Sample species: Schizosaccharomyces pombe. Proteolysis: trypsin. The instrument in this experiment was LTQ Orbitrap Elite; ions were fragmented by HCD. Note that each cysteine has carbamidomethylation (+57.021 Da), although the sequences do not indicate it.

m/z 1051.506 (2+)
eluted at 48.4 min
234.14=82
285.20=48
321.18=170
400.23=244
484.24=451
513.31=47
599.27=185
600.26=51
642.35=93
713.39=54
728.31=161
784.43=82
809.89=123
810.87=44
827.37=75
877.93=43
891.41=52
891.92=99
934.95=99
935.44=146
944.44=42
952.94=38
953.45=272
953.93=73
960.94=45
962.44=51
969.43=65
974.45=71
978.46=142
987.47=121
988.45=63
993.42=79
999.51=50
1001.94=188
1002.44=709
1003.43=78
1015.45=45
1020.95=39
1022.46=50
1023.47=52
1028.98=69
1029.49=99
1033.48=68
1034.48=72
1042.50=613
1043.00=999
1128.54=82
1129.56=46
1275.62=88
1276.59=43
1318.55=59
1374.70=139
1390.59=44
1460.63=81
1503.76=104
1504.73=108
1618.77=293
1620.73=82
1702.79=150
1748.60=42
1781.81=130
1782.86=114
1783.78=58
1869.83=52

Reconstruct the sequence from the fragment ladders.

The uncharged mass of the precursor at m/z 1051.506 (2+) is 2100.997 Da.

y ladder, starting at 19.018 for water plus a proton, read from the C-terminus:
y2 234.14: +215.12 = a mass that would fit K + S
y3 321.18: +87.04 = S
y4 484.24: +163.06 = Y
y5 599.27: +115.03 = D
y6 728.31: +129.04 = E
y7 827.37: +99.06 = V
y8 974.45: +147.08 = F
y? 1702.79: +728.34 = an unresolved gap
The last y ion falls 399.21 short of MH+, which corresponds to an unresolved gap

b ladder, starting at 1.007 for a proton, read from the N-terminus:
b2 285.20: +284.19 = a mass that would fit K + R
b3 400.23: +115.03 = D
b4 513.31: +113.08 = L/I
b5 642.35: +129.04 = E
b6 713.39: +71.04 = A
b7 784.43: +71.04 = A
b9 999.51: +215.08 = a mass that would fit N + T, or Q + S
b10 1128.54: +129.03 = E
b11 1275.62: +147.08 = F
b12 1374.70: +99.08 = V
b13 1503.76: +129.06 = E
b14 1618.77: +115.01 = D

These singly charged ions give only part of the sequence: <284.19>DLEAA<215.08>EFVEDYS<215.12>. I and L are not distinguished.

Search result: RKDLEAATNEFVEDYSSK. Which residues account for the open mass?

- RK: calculated 284.196, observed 284.19
- TN: calculated 215.091, observed 215.08
- SK: calculated 215.127, observed 215.12
Peptide mass: 2100.996 Da (calculated).

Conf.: high
Annotated peaks: p-NH3^2 at 1043.00; p-H2O^2 at 1042.50; y4 at 484.24; b14 at 1618.77; b3 at 400.23; y5 at 599.27; y3 at 321.18; y6 at 728.31; y15 at 1702.79; b17^2 at 978.46; b12 at 1374.70; b15 at 1781.81; b14^2 at 809.89; b13 at 1503.76; b16^2 at 934.95; b5 at 642.35; b11 at 1275.62; b10 at 1128.54; y2 at 234.14; b7 at 784.43; y13 at 1460.63; y7 at 827.37; y8 at 974.45; b17-H2O^2 at 969.43; b6 at 713.39; b15^2 at 891.41; y10-H2O^2 at 600.26; b9 at 999.51; b2 at 285.20; b4 at 513.31